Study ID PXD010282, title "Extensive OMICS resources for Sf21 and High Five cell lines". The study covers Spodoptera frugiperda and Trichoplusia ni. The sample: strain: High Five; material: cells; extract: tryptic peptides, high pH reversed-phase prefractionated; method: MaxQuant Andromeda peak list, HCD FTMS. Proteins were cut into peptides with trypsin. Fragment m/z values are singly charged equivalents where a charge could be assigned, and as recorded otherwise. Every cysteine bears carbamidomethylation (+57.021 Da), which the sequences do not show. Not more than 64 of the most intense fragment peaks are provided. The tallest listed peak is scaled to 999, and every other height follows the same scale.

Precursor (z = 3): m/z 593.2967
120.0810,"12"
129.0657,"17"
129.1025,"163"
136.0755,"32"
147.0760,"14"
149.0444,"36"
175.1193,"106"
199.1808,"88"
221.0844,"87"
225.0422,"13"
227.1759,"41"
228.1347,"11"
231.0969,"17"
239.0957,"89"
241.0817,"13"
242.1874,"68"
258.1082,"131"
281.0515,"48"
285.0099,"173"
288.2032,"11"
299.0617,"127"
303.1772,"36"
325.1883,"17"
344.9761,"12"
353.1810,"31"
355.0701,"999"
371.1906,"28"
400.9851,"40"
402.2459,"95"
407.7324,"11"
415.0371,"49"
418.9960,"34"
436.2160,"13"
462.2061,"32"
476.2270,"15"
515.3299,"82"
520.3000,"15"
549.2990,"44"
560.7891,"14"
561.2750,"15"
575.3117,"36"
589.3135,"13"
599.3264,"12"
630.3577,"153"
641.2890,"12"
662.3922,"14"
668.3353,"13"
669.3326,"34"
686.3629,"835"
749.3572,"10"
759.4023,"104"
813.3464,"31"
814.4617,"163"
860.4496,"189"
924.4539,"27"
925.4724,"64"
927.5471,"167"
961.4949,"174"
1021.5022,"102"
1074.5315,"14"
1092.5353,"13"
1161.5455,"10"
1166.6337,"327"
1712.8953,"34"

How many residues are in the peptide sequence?
16 residues in total.

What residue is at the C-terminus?
Residue: arginine (R).

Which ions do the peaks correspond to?
y(1) (175.1193), a(2) (199.1808), b(2) (227.1759), y(2) (303.1772), y(3) (402.2459), y(4) (515.3299), y(5) (630.3577), b(7)-H2O (668.3353), y(6) (759.4023), y(7) (860.4496), y(8) (961.4949), y(9)-H2O (1074.5315), y(9) (1092.5353)

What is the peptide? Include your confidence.
  ILNSGNSMTTEDIVQR - 0.99

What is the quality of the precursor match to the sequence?
The error is +0.4 ppm, given a calculated m/z of 593.2965.

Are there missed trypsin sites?
None present.

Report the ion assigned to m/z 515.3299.
m/z 515.3299 is assigned as y(4), that is, the last 4 residues (IVQR), charge 1+.